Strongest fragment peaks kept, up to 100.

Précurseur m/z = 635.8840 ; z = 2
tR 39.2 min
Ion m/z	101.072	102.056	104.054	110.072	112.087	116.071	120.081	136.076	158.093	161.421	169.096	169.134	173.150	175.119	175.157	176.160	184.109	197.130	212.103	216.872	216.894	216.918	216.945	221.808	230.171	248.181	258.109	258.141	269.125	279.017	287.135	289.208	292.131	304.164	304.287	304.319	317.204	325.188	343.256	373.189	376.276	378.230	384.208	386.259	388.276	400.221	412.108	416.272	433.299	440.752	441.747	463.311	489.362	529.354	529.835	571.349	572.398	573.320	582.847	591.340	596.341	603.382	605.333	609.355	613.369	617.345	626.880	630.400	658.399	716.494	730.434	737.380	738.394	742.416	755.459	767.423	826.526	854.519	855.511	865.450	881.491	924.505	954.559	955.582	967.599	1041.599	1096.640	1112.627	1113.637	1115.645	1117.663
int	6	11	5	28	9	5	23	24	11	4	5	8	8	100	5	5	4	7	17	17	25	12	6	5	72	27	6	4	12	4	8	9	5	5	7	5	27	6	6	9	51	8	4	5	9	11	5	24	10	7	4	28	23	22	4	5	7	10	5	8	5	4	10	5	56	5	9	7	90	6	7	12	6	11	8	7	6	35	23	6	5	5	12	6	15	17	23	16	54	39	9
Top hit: [TMT6plex]-SVLEPVLER (confidence 99%)
Modifications: a TMT 6/10/11-plex tag on the N-terminus | Formula: C54[13C]4H100N13[15N]O17 | Error: +3.1 ppm | Intensity explained: 45% | Backbone bonds with an ion: 8 of 8 | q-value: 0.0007 | From protein: Elongin-A (Eloa, Q63187) | Measured neutral mass: 1269.753 Da | Stretches of unproven order: none
Ions assigned: immonium E = 102.056 | immonium R-NH3 = 112.087 | y1-NH3+ = 158.093 | y1+ = 175.119 | intact tag = 230.171 | y2-NH3+ = 287.135 | a1+ = 289.208 | y2+ = 304.164 | b1+ = 317.204 | a2+ = 388.276 | y3-NH3+ = 400.221 | b2+ = 416.272 | b3+ = 529.354 | y5-NH3+ = 596.341 | y5+ = 613.369 | parent-H2O++ = 626.880 | a4+ = 630.400 | b4+ = 658.399 | y6+ = 742.416 | b5+ = 755.459 | a6+ = 826.526 | b6+ = 854.519 | y8+ = 954.559 | b7+ = 967.599 | b8+ = 1096.640

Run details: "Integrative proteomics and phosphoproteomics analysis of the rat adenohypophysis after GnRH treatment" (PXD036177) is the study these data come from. Biological source: Rattus norvegicus. Digestion of the proteins employed trypsin. The peptide ions were fragmented by HCD; the mass spectrometer was Q Exactive HF.